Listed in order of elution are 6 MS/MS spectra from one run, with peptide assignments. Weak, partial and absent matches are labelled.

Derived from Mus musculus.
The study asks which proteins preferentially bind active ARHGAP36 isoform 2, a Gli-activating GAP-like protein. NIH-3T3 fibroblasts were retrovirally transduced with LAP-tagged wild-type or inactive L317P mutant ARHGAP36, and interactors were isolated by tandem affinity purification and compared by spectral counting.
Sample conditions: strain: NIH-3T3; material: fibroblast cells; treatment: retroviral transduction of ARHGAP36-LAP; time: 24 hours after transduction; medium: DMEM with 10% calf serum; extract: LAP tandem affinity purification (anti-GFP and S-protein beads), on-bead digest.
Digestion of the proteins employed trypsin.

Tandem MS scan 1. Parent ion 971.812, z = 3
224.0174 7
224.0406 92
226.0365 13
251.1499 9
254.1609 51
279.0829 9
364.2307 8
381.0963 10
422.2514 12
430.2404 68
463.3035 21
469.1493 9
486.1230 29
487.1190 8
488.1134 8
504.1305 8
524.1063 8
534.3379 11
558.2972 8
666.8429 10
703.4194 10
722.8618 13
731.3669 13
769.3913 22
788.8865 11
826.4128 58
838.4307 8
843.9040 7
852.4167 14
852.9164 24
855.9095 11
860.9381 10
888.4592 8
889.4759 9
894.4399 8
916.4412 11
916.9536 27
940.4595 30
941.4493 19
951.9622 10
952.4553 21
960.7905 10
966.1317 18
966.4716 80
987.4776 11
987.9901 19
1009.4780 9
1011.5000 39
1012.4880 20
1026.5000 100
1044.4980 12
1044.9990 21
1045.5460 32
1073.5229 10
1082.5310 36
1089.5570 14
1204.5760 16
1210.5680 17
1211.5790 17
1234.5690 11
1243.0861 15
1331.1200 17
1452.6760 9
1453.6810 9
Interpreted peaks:
m/z 251.1499: b5-H2O++
m/z 254.1609: b2
m/z 422.2514: b4
m/z 430.2404: y4
m/z 558.2972: y5
m/z 666.8429: b13++
m/z 703.4194: b7
m/z 722.8618: b14-NH3++
m/z 731.3669: b14++
m/z 769.3913: y7
m/z 826.4128: y8
m/z 843.9040: b16-NH3++
m/z 852.4167: b16++
m/z 852.9164: b16++ iso1
m/z 889.4759: b9
m/z 916.4412: b17++
m/z 940.4595: y9
m/z 951.9622: b18++
m/z 952.4553: b18++ iso1
m/z 966.1317: precursor-NH3+++
m/z 987.4776: b19++
m/z 1011.5000: y10
m/z 1044.4980: b20++
m/z 1044.9990: b20++ iso1
m/z 1082.5310: y11
m/z 1089.5570: b11
m/z 1204.5760: b12
m/z 1210.5680: y12
m/z 1211.5790: y12 iso1
m/z 1452.6760: y14
m/z 1453.6810: y14 iso1
Rank 1: PRPAPAIGEAEDKENQQAANGPNQPSAR 0.99
Elemental formula: C120H193N41O44
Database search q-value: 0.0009
Order not fixed by the main ion series: P1-R2, P3-A4, P5-I7, G8-E9, A10-E11, N15-Q16, P22-N23, P25-R28

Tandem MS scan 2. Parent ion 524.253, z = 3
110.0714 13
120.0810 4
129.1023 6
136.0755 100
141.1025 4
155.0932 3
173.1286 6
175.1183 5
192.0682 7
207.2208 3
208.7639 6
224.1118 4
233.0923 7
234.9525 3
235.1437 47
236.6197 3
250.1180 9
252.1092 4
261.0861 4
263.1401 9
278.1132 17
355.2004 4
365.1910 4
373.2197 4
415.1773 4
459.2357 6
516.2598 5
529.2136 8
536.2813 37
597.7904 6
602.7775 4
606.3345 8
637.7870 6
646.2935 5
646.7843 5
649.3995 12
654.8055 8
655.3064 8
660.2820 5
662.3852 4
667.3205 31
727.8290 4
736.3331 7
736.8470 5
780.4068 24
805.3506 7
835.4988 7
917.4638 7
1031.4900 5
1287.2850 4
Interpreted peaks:
m/z 110.0714: imm(H)
m/z 136.0755: imm(Y)
m/z 224.1118: NH-CO internal
m/z 235.1437: a2
m/z 250.1180: YN-CO internal
m/z 252.1092: NH internal
m/z 263.1401: b2
m/z 278.1132: YN internal
m/z 365.1910: NHL internal
m/z 459.2357: y7++
m/z 516.2598: y8++
m/z 529.2136: NYNH internal
m/z 536.2813: y4
m/z 597.7904: y9++
m/z 646.2935: y10-NH3++
m/z 654.8055: y10++
m/z 655.3064: y10++ iso1
m/z 667.3205: y5
m/z 727.8290: y11-NH3++
m/z 736.3331: y11++
m/z 780.4068: y6
m/z 917.4638: y7
m/z 1031.4900: y8
Rank 1: VYNYNHLMPTRY 0.99
Elemental formula: C72H103N19O19S
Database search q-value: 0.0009
Order not fixed by the main ion series: P9-Y12

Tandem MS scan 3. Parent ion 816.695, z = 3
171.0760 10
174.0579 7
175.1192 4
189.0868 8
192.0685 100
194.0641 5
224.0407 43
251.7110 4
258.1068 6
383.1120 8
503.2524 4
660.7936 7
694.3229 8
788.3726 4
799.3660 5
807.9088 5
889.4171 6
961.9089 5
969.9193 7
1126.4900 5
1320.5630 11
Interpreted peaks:
m/z 171.0760: b2-H2O
m/z 175.1192: y1
m/z 189.0868: b2
m/z 258.1068: b3-H2O
m/z 660.7936: y16++
m/z 694.3229: y8
m/z 1126.4900: y14
m/z 1320.5630: y16
Rank 1: STSSFSC(pam)LSRHGGGGGGFGGGGFGSR as its M+1 isotope 0.60

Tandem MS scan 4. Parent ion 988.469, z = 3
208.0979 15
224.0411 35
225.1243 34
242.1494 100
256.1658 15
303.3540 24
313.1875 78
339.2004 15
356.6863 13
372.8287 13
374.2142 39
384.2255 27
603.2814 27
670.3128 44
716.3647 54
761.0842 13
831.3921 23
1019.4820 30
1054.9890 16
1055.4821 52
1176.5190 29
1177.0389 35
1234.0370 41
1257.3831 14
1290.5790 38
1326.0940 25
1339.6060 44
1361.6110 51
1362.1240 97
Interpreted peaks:
m/z 225.1243: b2-NH3
m/z 242.1494: b2
m/z 256.1658: AAL internal
m/z 313.1875: b3
m/z 374.2142: y4
m/z 384.2255: b4
m/z 603.2814: y7
m/z 670.3128: y15++
m/z 716.3647: y8
m/z 831.3921: y9
m/z 1019.4820: y22++
m/z 1054.9890: y23++
m/z 1176.5190: y25++
m/z 1234.0370: y26++
m/z 1290.5790: y27++
m/z 1326.0940: y28++
m/z 1339.6060: y15
m/z 1361.6110: y29++
m/z 1362.1240: y29++ iso1
Rank 1: LQAALDNEAGGRPAMEPGN(-nh3)GSLDLGGDAAGR 0.35

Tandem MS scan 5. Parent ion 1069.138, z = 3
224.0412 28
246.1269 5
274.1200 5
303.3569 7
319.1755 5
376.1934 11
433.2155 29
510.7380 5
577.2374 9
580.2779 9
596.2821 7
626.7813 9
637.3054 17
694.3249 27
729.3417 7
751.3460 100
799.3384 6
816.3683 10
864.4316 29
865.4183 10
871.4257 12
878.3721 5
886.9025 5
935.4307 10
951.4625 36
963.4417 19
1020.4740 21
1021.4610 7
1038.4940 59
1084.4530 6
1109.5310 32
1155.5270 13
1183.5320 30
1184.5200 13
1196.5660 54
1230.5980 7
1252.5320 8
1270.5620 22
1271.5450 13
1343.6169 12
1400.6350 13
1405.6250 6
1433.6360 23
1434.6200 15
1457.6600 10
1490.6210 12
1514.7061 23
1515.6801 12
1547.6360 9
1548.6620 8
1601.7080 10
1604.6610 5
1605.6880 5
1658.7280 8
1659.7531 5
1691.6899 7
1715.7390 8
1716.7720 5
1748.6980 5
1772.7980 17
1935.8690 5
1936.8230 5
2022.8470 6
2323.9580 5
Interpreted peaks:
m/z 246.1269: a2
m/z 274.1200: b2
m/z 319.1755: y3
m/z 376.1934: y4
m/z 433.2155: y5
m/z 510.7380: b11++
m/z 580.2779: y6
m/z 626.7813: b13-H2O++
m/z 637.3054: y7
m/z 694.3249: y8
m/z 729.3417: b8
m/z 751.3460: y9
m/z 799.3384: b9-NH3
m/z 816.3683: b9
m/z 864.4316: y10
m/z 878.3721: y22-NH3++
m/z 886.9025: y22++
m/z 951.4625: y11
m/z 963.4417: b10
m/z 1020.4740: b11
m/z 1021.4610: y12-NH3
m/z 1038.4940: y12
m/z 1084.4530: b24++
m/z 1109.5310: y13
m/z 1155.5270: a12
m/z 1183.5320: b12
m/z 1196.5660: y14
m/z 1252.5320: b13-H2O
m/z 1270.5620: b13
m/z 1343.6169: y15
m/z 1400.6350: y16
m/z 1405.6250: a14
m/z 1433.6360: b14
m/z 1457.6600: y17
m/z 1490.6210: b15
m/z 1514.7061: y18
m/z 1601.7080: y19
m/z 1604.6610: b17
m/z 1658.7280: y20
m/z 1691.6899: b18
m/z 1715.7390: y21
m/z 1772.7980: y22
m/z 1935.8690: y23
m/z 2323.9580: b26-H2O
Rank 1: VC(pam)GR(me)GGGGSFGYSYGGGSGGGFSASSLGGGFGGGSR 0.80

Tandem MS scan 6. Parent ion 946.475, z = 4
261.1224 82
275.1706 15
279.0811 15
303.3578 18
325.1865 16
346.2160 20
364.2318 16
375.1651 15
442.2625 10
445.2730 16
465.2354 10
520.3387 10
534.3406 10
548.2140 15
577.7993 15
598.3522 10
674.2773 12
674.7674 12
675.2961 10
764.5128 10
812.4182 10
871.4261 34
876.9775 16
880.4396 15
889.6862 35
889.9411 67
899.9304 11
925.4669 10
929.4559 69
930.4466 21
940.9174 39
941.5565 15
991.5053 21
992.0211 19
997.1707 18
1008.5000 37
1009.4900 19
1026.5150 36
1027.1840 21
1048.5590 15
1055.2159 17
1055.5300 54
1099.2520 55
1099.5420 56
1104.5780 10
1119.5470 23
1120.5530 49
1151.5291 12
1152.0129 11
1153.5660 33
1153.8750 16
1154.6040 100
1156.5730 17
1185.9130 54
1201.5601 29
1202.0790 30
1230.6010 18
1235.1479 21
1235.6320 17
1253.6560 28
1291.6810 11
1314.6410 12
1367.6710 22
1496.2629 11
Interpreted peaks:
m/z 275.1706: y2
m/z 325.1865: b3
m/z 375.1651: NPY internal
m/z 445.2730: y4
m/z 465.2354: y8++
m/z 577.7993: y10++
m/z 876.9775: y15++
m/z 889.6862: y30++++
m/z 889.9411: y30++++ iso1
m/z 929.4559: y8
m/z 992.0211: y17++
m/z 1026.5150: y26+++
m/z 1048.5590: y18++
m/z 1055.5300: y27+++
m/z 1153.5660: y29+++
m/z 1154.6040: y10
m/z 1185.9130: y30+++
m/z 1235.1479: y21++
m/z 1253.6560: y11
m/z 1291.6810: y22++
Rank 1: INPYMSSPC(pam)HIEMILTEKEQ(deam)IVPKPEEEVAQK 0.80